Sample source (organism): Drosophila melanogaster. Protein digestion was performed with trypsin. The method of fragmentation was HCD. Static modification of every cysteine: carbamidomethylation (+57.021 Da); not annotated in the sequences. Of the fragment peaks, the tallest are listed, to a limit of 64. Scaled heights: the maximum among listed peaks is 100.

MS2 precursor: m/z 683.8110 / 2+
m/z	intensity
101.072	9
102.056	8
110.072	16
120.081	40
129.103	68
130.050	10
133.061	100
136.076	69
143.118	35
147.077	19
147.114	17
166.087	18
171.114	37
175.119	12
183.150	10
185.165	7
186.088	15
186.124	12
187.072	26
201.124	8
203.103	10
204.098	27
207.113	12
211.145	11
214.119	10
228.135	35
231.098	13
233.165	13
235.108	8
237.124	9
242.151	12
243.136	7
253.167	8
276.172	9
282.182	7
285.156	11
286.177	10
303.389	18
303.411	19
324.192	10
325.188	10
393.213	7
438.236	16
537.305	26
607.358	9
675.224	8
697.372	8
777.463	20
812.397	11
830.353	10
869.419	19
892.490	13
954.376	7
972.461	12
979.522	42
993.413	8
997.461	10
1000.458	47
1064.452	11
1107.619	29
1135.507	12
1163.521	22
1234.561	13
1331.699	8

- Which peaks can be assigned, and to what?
    102.056 immonium E
  110.072 immonium H
  120.081 immonium F
  133.061 y1
  136.076 immonium Y
  143.118 a2
  171.114 b2
  186.088 y2-H2O
  187.072 y2-NH3
  204.098 y2
  207.113 internal-YA-CO
  235.108 internal-YA
  243.136 internal-LE
  697.372 b6
  812.397 b7
  869.419 b8
  954.376 y8
  972.461 a9
  1000.458 b9
  1163.521 b10
  1234.561 b11

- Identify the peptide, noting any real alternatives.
  VALEFHDGMYAN, probability 99%

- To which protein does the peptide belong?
  Succinyl-CoA:3-ketoacid-coenzyme A transferase, mitochondrial (Scot, Q9W058), residues 305 to 316; it is shared, with other genes numbering 1.

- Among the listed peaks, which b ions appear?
  b2, b6, b7, b8, b9, b10 and b11.

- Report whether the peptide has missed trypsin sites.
  No.